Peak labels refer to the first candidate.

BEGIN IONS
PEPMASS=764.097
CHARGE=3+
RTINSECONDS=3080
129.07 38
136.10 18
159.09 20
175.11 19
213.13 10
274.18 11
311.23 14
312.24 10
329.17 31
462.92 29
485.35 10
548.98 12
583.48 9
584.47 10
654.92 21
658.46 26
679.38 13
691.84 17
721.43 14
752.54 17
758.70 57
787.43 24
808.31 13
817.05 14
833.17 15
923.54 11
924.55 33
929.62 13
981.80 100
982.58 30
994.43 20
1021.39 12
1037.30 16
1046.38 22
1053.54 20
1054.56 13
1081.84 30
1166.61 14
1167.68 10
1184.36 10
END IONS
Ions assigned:
y1 +R 175.11
y6 658.46
y7 +E 787.43
y8 +H 924.55
y8++ 462.92
y9 +E 1053.54
y10 +L 1166.61
y14++ 833.17
y17++ +PSL 981.80
y17+++ 654.92
y18++ +E 1046.38
y19++ +A 1081.84
y19+++ 721.43
b3 +KAE 329.17
b13++ 752.54
b14++ +E 817.05
y18-H2O++ 1037.30
b3-H2O 311.23
b9-NH3 994.43
y9 isotope 1054.56
y10 isotope 1167.68
Best hit: KAEPSLKEQILEHESLGLLR 0.99
Elemental formula: C101H172N28O32
Theoretical neutral mass: 2289.2692 Da
Cleavages seen: 10 of 19
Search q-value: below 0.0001
From protein: Serine/threonine-protein kinase ATR (ATR, Q13535)
Organism: Homo sapiens
Order not fixed by the main ion series: P4-L6, K7-I10, S15-L19

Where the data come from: The origin of the sample is Homo sapiens. The study asks whether the two splice isoforms of CDC42, the ubiquitous (CDC42u) and the brain isoform (CDC42b), bind different partners. GFP-tagged constitutively active forms of each isoform, and a GFP-only control, were expressed in HEK cells and pulled down with GFP-Trap beads. Co-precipitated proteins were identified by LC-MS/MS with 4 replicates per condition. Protease for the digest: trypsin. Note that the data were acquired on Orbitrap Fusion with HCD fragmentation. Fragment tolerance: 0.5 m/z.